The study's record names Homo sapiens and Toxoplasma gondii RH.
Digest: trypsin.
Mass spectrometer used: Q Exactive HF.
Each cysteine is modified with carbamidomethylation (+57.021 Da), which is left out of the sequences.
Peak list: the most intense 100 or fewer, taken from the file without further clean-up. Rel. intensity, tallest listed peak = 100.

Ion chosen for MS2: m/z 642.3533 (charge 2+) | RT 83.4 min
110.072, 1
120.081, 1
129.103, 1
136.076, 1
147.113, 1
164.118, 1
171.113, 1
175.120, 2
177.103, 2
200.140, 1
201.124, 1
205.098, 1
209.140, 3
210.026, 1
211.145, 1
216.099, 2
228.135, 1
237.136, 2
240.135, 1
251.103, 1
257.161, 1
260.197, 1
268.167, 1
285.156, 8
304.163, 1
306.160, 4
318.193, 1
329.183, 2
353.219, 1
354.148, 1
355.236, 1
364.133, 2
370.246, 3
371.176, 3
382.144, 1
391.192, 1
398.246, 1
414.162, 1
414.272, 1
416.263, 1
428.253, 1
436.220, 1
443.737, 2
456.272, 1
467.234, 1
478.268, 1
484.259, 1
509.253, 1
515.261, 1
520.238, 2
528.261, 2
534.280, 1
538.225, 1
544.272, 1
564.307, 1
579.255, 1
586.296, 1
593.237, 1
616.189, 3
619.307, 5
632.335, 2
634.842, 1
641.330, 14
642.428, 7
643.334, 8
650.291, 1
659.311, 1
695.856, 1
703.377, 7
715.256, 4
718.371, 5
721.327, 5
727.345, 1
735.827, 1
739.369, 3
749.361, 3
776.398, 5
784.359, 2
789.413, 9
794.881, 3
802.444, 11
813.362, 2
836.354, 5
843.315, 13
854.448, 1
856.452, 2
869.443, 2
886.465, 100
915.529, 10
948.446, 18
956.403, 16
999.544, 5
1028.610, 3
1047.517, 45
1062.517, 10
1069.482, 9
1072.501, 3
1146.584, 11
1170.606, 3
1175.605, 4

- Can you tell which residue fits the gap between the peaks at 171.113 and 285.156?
  Delta = 114.043; match: asparagine (N) (residue mass 114.043).

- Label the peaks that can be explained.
  175.120 y1 | 304.163 y2 | 391.192 y3 | 520.238 y4 | 619.307 y5 | 718.371 y6 | 789.413 y7 | 886.465 y8 | 443.737 y8++ | 999.544 y9 | 1170.606 y11 | 171.113 b2 | 285.156 b3 | 398.246 b4 | 869.443 y8-NH3 | 478.268 b5-NH3 | 257.161 a3 | 370.246 a4 | 268.167 internal-PAV

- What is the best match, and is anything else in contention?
  LGNLPAVVESER
Probability correct: 0.99

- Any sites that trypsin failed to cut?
  No missed cleavages.